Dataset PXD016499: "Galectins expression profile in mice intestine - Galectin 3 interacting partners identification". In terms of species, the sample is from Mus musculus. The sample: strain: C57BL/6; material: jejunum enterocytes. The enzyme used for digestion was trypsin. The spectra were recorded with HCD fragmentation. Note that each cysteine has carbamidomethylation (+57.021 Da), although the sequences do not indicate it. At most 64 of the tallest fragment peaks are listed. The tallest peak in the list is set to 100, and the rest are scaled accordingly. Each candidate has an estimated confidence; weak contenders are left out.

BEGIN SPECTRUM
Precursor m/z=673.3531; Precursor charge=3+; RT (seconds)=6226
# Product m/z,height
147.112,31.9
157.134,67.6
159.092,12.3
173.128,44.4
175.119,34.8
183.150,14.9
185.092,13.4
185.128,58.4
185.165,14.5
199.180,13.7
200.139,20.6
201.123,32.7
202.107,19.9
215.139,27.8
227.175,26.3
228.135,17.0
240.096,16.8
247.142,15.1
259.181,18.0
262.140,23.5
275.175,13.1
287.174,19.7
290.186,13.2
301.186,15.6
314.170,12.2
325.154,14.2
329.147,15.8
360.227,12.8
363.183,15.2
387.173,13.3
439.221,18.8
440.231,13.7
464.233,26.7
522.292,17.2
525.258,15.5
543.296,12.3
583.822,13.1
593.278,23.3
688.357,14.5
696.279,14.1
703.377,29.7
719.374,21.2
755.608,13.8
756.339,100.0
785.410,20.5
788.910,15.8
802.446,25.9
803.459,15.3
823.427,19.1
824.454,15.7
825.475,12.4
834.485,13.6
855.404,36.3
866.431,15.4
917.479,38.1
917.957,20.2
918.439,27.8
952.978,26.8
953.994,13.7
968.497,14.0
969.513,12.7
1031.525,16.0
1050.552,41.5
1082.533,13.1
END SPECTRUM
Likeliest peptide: unidentified
Precursor neutral mass: 2017.037 Da